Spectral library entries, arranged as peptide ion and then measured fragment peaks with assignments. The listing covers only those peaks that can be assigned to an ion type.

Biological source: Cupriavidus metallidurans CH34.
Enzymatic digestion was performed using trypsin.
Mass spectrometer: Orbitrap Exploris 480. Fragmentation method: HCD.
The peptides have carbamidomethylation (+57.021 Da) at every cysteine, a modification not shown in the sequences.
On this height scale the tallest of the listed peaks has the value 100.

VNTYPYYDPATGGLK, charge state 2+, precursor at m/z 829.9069
```
643.377 100.0 y7
1181.582 75.4 y11
214.118 55.2 b2
297.155 51.9 b3-H2O
315.166 47.2 b3
921.466 18.8 y9
539.213 16.9 internal PYYD
233.127 15.1 internal YP-CO
1084.526 14.5 y10
261.122 13.9 internal YP
758.409 12.2 y8
216.098 12.2 internal NT
475.289 11.9 y5
198.087 9.9 internal NT-H2O
591.294 8.6 y11(2+)
374.239 8.2 y4
625.365 6.7 y7-H2O
197.092 6.6 b2-NH3
169.097 5.7 internal PA
424.188 5.5 internal YPY
186.123 4.8 a2
497.272 4.5 internal PATGGL
270.144 3.9 internal PAT
287.171 3.5 a3
1163.580 3.3 y11-H2O
460.215 2.7 b4-H2O
252.135 2.4 internal PAT-H2O
```
P(correct): 99%

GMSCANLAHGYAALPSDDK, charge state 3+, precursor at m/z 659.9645
```
561.250 100.0 y5
161.074 50.5 a2
262.139 27.0 y2
587.283 21.9 y11(2+)
189.070 21.4 b2
1036.491 19.5 y10
415.146 17.1 internal PSDD
248.070 15.5 internal SC
674.338 13.5 y6
771.882 13.5 y15(2+)
543.247 12.7 y5-H2O
1173.552 12.1 y11
816.413 11.4 y8
300.119 11.3 internal PSD
158.092 11.2 internal AN-CO
377.165 10.3 y3
464.200 9.5 y4
433.151 8.1 internal SCAN
299.171 7.7 internal ANL
209.103 6.9 internal AH
736.357 6.8 y14(2+)
745.387 6.7 y7
979.477 6.7 y9
727.350 6.1 y7-H2O
186.088 5.7 internal AN
185.093 5.3 internal PS
244.132 5.2 y2-H2O
346.120 5.0 internal CAN
```
P(correct): 99%

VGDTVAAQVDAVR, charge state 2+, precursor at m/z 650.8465
```
829.452 100.0 y8
758.416 48.9 y7
175.119 37.8 y1
928.520 25.3 y9
345.224 24.7 y3
355.160 24.4 b4-H2O
687.380 19.6 y6
272.124 17.8 b3
373.168 16.6 b4
274.103 13.1 internal GDT
256.092 11.6 internal GDT-H2O
559.319 10.8 y5
1201.617 9.3 y12
173.128 9.3 internal TV-CO
217.081 9.2 internal DT
157.097 8.8 b2
1029.568 7.9 y10
201.123 7.9 internal TV
460.254 6.2 y4
271.141 4.4 internal AAQ
345.175 4.3 a4
1144.597 4.2 y11
171.113 4.2 internal VA
183.113 4.0 internal TV-H2O
199.071 3.8 internal DT-H2O
298.141 3.8 internal DTV-H2O
454.231 3.5 b5-H2O
274.187 3.3 y2
189.087 3.1 internal DT-CO
812.426 2.8 y8-NH3
316.151 2.8 internal DTV
158.093 2.8 y1-NH3
143.118 2.8 internal VA-CO
```
P(correct): 99%

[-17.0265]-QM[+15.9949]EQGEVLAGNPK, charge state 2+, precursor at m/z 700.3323
```
244.165 100.0 y2
884.484 58.8 y9
486.274 54.8 y5
599.349 50.3 y6
1141.584 37.4 y11
415.231 34.7 y4
698.422 26.0 y7
147.112 25.5 y1
827.469 18.8 y8
358.210 17.7 y3
286.139 14.1 internal GEV
243.109 14.1 internal AGN
341.182 13.9 y3-NH3
```
P(correct): 99%

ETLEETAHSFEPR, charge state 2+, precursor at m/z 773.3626
```
272.171 100.0 y2
944.454 51.8 y8
1073.511 45.6 y9
843.408 44.6 y7
1202.552 43.2 y10
635.314 42.6 y5
213.087 34.7 b2-H2O
231.097 28.5 b2
175.118 23.7 y1
326.169 22.2 b3-H2O
243.134 16.7 internal LE
1315.626 16.6 y11
473.226 14.2 b4
386.695 13.9 y6(2+)
255.145 12.9 y2-NH3
203.102 11.9 a2
756.347 11.7 b7-H2O
755.359 11.6 y6-NH3
764.859 11.0 precursor-NH3(2+)
455.215 10.9 b4-H2O
548.284 10.8 y4
187.145 10.8 internal TL-CO
215.139 10.4 internal TL
1184.531 9.5 y10-H2O
259.093 9.3 internal EE
344.182 8.1 b3
1274.571 7.6 b11
764.356 7.5 precursor-H2O(2+)
472.735 7.4 y8(2+)
1055.498 7.4 y9-H2O
685.304 7.0 b6-H2O
528.244 6.4 y9-H2O(2+)
893.394 6.1 b8-H2O
658.319 5.8 y11(2+)
1256.554 5.7 b11-H2O
```
P(correct): 99%